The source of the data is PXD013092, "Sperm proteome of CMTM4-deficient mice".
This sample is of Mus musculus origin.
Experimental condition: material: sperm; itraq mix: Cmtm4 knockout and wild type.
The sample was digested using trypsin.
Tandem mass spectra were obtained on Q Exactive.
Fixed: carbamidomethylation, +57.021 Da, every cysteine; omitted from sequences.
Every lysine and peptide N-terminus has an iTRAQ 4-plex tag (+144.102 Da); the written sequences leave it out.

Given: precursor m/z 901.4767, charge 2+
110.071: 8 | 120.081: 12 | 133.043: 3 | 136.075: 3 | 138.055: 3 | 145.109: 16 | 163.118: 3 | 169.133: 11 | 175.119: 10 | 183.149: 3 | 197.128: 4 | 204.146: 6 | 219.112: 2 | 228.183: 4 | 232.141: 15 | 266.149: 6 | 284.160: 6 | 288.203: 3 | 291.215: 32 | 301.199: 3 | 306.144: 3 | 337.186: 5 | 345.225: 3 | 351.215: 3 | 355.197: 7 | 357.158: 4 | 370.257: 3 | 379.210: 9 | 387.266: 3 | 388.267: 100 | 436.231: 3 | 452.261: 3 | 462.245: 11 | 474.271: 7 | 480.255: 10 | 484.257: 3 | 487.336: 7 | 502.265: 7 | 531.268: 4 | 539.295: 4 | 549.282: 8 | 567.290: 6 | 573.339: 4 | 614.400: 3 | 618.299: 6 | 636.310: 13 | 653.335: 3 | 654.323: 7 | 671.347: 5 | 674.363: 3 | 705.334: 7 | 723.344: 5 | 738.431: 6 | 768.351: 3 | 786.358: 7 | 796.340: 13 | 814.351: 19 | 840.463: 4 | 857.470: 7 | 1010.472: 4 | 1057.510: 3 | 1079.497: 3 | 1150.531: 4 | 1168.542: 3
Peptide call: SFTSSCPVSAFVPK (99%)
Modified residues: only the fixed ones | Calculated monoisotopic mass: 1800.9324 Da | Precursor error: +3.6 ppm | Taxon: Mus musculus | Order not shown by the fragments: P7-V8, S9-A10
What each peak is: 388.267 y2 | 291.215 y1 | 814.351 b6 | 145.109 intact tag | 232.141 b1 | 796.340 b6-H2O | 636.310 b5-H2O | 120.081 immonium F | 169.133 internal PV-CO | 462.245 b3-H2O | 480.255 b3 | 379.210 b2 | 549.282 b4-H2O | 502.265 internal PVSAF | 487.336 y3 | 355.197 internal PVSA | 786.358 a6 | 654.323 b5 | 567.290 b4 | 266.149 internal PVS-H2O | 284.160 internal PVS | 204.146 a1 | 1010.472 b8 | 539.295 a4 | 197.128 internal PV | 1150.531 b10-H2O | 357.158 internal CPV | 653.335 y11-NH3^2 | 306.144 internal SAF | 351.215 a2 | 1079.497 b9-H2O | 452.261 a3 | 1168.542 b10 | 133.043 immonium C(cam) | 370.257 y2-H2O | 219.112 internal AF